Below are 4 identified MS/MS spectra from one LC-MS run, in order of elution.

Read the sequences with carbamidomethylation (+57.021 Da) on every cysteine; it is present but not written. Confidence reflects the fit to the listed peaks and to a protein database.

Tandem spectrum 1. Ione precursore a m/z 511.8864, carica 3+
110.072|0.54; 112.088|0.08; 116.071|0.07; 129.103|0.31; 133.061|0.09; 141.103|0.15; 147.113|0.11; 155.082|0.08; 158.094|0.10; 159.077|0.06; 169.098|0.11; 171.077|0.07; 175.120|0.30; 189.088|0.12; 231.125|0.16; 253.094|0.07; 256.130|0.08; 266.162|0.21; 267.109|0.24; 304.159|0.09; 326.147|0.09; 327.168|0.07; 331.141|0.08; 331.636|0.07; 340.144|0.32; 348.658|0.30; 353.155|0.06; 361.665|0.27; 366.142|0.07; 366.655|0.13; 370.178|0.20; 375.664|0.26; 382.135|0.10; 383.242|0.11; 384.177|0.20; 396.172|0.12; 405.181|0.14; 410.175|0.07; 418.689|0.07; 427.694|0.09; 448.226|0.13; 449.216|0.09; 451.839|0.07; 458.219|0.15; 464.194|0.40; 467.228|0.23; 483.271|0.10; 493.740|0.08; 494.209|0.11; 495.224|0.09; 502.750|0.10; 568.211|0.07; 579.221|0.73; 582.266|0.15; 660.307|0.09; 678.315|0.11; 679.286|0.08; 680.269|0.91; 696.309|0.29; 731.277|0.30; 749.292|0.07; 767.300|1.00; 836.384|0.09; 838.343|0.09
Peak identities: {"y1 +R": 175.12, "y2 +E": 304.16, "y3 +C": 464.19, "y4 +D": 579.22, "y5 +T": 680.27, "y6 +S": 767.30, "y7 +A": 838.34, "b2 +KH": 266.16, "b6": 582.27, "b7 +N": 696.31, "b7 2+": 348.66, "b8 2+ +A": 384.18, "b9 2+ +S": 427.69, "y1-NH3": 158.09, "y5-H2O 2+": 331.64, "y6-H2O": 749.29, "b7-NH3": 679.29, "b7-NH3 2+": 340.14, "b8-NH3 2+": 375.66, "b9-H2O 2+": 418.69, "AS internal": 159.08, "ST-H2O internal": 171.08, "ST internal": 189.09, "immonium H": 110.07, "immonium R-NH3": 112.09}
Best match: KHGGSDNASTDCER
ID confidence: high
Calculated mass: 1532.6274 Da
Share of listed intensity explained: 58%
Cleavages seen: 9 of 13
Organism: Homo sapiens
Order taken from the database: K1-H2, G3-D6

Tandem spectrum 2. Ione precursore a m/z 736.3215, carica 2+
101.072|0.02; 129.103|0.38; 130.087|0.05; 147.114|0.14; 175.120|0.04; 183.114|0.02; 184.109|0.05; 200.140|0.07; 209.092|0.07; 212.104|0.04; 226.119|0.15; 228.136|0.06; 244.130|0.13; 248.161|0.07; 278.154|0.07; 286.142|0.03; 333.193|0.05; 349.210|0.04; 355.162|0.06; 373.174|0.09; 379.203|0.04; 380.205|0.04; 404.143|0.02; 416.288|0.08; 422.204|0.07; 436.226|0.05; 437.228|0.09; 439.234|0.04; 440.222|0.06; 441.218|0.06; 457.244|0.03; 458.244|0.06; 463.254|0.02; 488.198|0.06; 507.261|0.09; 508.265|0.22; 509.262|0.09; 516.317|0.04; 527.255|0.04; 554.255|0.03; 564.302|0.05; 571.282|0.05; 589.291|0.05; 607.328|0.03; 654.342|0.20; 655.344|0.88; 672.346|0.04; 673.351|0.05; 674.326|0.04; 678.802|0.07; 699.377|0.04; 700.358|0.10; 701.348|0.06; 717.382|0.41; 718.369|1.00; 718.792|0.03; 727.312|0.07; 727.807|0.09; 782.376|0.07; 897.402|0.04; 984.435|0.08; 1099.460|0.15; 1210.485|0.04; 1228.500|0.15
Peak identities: {"y1 +K": 147.11, "y2 +T": 248.16, "y3 +T": 349.21, "y4 +N": 463.25, "y5 +T": 564.30, "y7 +SM": 782.38, "y8 +D": 897.40, "y9 +S": 984.44, "y10 +D": 1099.46, "y11 +E": 1228.50, "y12 2+ +K": 678.80, "b2 +DK": 244.13, "b3 +E": 373.17, "b4 +D": 488.20, "y1-H2O": 129.10, "y1-NH3": 130.09, "y11-H2O": 1210.49, "b2-H2O": 226.12, "b3-H2O": 355.16, "precursor-H2O 2+": 727.31, "precursor-NH3 2+": 727.81}
Best match: DKEDSDSMTNTTK
ID confidence: high
Calculated mass: 1470.6144 Da
Share of listed intensity explained: 30%
Cleavages seen: 11 of 12
Organism: Homo sapiens
Order taken from the database: S7-M8

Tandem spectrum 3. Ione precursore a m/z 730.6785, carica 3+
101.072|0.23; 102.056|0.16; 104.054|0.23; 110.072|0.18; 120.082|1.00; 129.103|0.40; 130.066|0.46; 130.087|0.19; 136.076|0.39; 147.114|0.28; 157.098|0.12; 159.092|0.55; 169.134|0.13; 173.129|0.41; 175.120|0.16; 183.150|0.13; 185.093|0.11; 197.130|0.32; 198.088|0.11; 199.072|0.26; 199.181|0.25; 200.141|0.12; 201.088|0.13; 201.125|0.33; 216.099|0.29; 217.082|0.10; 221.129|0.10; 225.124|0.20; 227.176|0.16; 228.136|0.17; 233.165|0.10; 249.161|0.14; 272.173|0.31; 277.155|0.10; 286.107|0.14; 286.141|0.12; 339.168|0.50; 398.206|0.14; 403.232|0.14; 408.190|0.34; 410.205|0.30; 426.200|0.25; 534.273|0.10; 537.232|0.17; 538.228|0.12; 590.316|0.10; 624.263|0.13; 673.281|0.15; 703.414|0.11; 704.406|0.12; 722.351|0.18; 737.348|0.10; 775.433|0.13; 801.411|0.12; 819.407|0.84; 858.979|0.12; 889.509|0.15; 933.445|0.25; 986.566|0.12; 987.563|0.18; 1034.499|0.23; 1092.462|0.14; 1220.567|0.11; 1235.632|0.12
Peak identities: {"y1 +K": 147.11, "y4 +ANA": 403.23, "y5 +M": 534.27, "y7 +ST": 722.35, "y8 +P": 819.41, "y8 2+": 410.21, "y9 +N": 933.45, "y10 +T": 1034.50, "y11 +W": 1220.57, "b2 +[Gln->pyro-Glu]-QL": 225.12, "b3 +N": 339.17, "b4 +S": 426.20, "y1-H2O": 129.10, "y1-NH3": 130.09, "y2-H2O": 200.14, "y2-NH3": 201.13, "b4-H2O": 408.19, "b5-H2O": 537.23, "b6-H2O": 624.26, "b7-H2O": 737.35, "a2": 197.13, "a4": 398.21, "PS-CO internal": 157.10, "PS internal": 185.09, "SQ-H2O internal": 198.09, "SE-H2O internal": 199.07, "SQ internal": 216.10, "SE internal": 217.08, "LN internal": 228.14, "PST internal": 286.14, "immonium Q": 101.07, "immonium E": 102.06, "immonium M": 104.05, "immonium W": 159.09}
Best match: [Gln->pyro-Glu]-QLNSESLSQWTNPSTMANAK
ID confidence: high
Calculated mass: 2189.0059 Da
Share of listed intensity explained: 58%
Cleavages seen: 11 of 19
Organism: Homo sapiens
Order taken from the database: Q1-L2, E5-Q9, S14-T15, A17-A19

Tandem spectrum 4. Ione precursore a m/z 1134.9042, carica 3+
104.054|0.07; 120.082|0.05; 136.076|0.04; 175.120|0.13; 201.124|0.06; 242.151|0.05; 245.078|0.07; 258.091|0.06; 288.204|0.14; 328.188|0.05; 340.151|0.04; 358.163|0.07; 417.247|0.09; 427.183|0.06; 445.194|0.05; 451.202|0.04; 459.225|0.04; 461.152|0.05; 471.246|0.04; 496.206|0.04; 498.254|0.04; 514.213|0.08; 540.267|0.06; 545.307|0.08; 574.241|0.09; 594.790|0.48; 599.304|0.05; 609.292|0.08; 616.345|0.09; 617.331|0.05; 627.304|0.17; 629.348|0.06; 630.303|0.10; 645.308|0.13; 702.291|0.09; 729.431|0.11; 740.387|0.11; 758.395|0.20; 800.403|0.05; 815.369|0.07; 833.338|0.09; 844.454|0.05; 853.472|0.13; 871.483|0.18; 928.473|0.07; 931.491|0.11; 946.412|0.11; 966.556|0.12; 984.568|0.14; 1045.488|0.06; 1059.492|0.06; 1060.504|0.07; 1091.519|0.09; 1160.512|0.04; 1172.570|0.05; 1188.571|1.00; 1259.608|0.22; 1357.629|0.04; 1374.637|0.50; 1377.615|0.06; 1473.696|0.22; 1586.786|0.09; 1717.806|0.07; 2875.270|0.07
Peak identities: {"y1 +R": 175.12, "y2 +L": 288.20, "y3 +E": 417.25, "y4 +Q": 545.31, "y5 +A": 616.35, "y6 +L": 729.43, "y7 +D": 844.45, "y8 +S": 931.49, "y9 +C": 1091.52, "y10 +P": 1188.57, "y10 2+": 594.79, "y11 +A": 1259.61, "y11 2+": 630.30, "y12 +D": 1374.64, "y13 +V": 1473.70, "y14 +L": 1586.79, "b2 +ED": 245.08, "b3 +L": 358.16, "b4 +S": 445.19, "b6 +SI": 645.31, "b7 +I": 758.40, "b8 +L": 871.48, "b9 +L": 984.57, "y12-NH3": 1357.63, "b3-H2O": 340.15, "b4-H2O": 427.18, "b5-H2O": 514.21, "b6-H2O": 627.30, "b7-H2O": 740.39, "b8-H2O": 853.47, "b9-H2O": 966.56, "LS internal": 201.12, "LQ internal": 242.15, "PC internal": 258.09, "LVD internal": 328.19, "SEED internal": 461.15, "immonium M": 104.05}
Best match: EDLSSIILLSEEDLQMLVDAPCSDLAQELR
ID confidence: high
Calculated mass: 3401.6582 Da
Share of listed intensity explained: 77%
Cleavages seen: 21 of 29
Organism: Homo sapiens
Order taken from the database: E1-D2, S5-I6, S10-M16

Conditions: Source species: Homo sapiens. Conditions of this sample: material: cell line; clinical group: cervical cancer; strain: ME180C13. The peptides result from digestion with trypsin. Fragmentation used: HCD.